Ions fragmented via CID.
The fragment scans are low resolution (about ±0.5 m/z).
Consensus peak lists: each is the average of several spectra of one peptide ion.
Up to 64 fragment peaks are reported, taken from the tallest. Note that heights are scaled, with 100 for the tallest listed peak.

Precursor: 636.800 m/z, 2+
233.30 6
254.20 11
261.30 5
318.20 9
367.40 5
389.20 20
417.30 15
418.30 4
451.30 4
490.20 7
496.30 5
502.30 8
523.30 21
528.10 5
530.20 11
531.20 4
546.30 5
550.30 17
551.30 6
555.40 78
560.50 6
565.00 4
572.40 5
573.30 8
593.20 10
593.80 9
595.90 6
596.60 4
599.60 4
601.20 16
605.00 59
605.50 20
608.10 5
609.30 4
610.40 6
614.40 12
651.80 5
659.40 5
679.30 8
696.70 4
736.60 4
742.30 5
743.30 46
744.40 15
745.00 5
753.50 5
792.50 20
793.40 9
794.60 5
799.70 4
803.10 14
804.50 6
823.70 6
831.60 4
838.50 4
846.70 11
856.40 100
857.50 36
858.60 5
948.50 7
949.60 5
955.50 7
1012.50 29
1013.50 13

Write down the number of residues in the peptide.
The peptide has 10 residues.

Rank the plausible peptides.
YPGVLEYM[Oxidation]ER
Estimated confidence: very strong

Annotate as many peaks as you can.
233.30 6 unknown
254.20 11 unknown
261.30 5 unknown
318.20 9 b3
367.40 5 unknown
389.20 20 a4
417.30 15 b4
418.30 4 b4 M+1
451.30 4 y3
490.20 7 unknown
496.30 5 unknown
502.30 8 a5
523.30 21 unknown
528.10 5 unknown
530.20 11 b5
531.20 4 b5 M+1
546.30 5 unknown
550.30 17 unknown
551.30 6 unknown
555.40 78 y9++
560.50 6 unknown
565.00 4 unknown
572.40 5 unknown
573.30 8 unknown
593.20 10 unknown
593.80 9 unknown
595.90 6 unknown
596.60 4 unknown
599.60 4 unknown
601.20 16 unknown
605.00 59 unknown
605.50 20 unknown
608.10 5 unknown
609.30 4 unknown
610.40 6 unknown
614.40 12 y4
651.80 5 unknown
659.40 5 b6
679.30 8 unknown
696.70 4 unknown
736.60 4 unknown
742.30 5 unknown
743.30 46 y5
744.40 15 y5 M+1
745.00 5 unknown
753.50 5 unknown
792.50 20 unknown
793.40 9 unknown
794.60 5 unknown
799.70 4 unknown
803.10 14 unknown
804.50 6 b7-H2O
823.70 6 unknown
831.60 4 unknown
838.50 4 unknown
846.70 11 unknown
856.40 100 y6
857.50 36 y6 M+1
858.60 5 unknown
948.50 7 unknown
949.60 5 unknown
955.50 7 y7
1012.50 29 y8
1013.50 13 y8 M+1

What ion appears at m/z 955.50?
The ion observed at m/z 955.50 is y7. It represents the last 7 residues (VLEYMER), charge 1+.